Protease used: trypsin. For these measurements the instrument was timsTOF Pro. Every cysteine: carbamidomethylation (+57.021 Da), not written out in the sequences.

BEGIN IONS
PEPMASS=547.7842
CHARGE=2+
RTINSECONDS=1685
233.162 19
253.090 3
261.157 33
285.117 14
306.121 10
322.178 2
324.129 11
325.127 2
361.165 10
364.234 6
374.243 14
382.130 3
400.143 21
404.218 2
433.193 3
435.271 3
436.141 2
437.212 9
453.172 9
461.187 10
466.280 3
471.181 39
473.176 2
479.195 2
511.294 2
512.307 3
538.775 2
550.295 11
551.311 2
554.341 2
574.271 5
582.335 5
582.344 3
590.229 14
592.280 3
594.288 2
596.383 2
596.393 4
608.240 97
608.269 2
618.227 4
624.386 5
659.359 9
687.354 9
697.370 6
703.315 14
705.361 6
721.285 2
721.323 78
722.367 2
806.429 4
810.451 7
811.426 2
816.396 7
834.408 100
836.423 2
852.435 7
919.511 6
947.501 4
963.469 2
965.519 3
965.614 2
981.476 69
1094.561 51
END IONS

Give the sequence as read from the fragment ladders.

The precursor at m/z 547.7842, charge 2+, has a neutral mass of 1093.554 Da.

y ladder from the C-terminus, baseline water + proton = 19.018:
y2 285.117: +266.099 = perhaps E + H (order unknown)
y3 400.143: +115.026 = D
y4 471.181: +71.038 = A
y5 608.240: +137.059 = H
y6 721.323: +113.083 = L/I
y7 834.408: +113.085 = L/I
y8 981.476: +147.068 = F
From the final y ion to the whole peptide (MH+): 113.09 = L/I

The b-ion series, read from the N-terminus, with a start of 1.007 (one proton):
b2 261.157: +260.150 = perhaps F + L/I (order unknown)
b3 374.243: +113.086 = L/I
b5 624.386: +250.143 = perhaps H + L/I (order unknown)
b? 810.451: +186.065 = perhaps W, or A + D, or E + G (order unknown)
b? 947.501: +137.050 = H
From the last b ion to the whole peptide (MH+, less water): 129.05 = E

The sequence assigned to this spectrum is IFILHADHE, and its computed mass is 1093.556 Da. The steps do not tell L from I, so the letters chosen there are not shown by the ladders.

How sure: 99%
Assignments:
y2+ +HE: 285.117
y3+ +D: 400.143
y4+ +A: 471.181
y5+ +H: 608.240
y6+ +L: 721.323
y6++: 361.165
y7+ +I: 834.408
y8+ +F: 981.476
b2+ +IF: 261.157
b3+ +I: 374.243
b5+ +LH: 624.386
b7+ +AD: 810.451
b8+ +H: 947.501
y3-H2O+: 382.130
y4-H2O+: 453.172
y5-H2O+: 590.229
y6-H2O+: 703.315
y7-H2O+: 816.396
y8-H2O+: 963.469
a2+: 233.162
a5+: 596.393
a8+: 919.511
prec-H2O++: 538.775
prec+: 1094.561
DH internal: 253.090
HAD internal: 324.129
ILH internal: 364.234
ILHA internal: 435.271
LHAD internal: 437.212
HADH internal: 461.187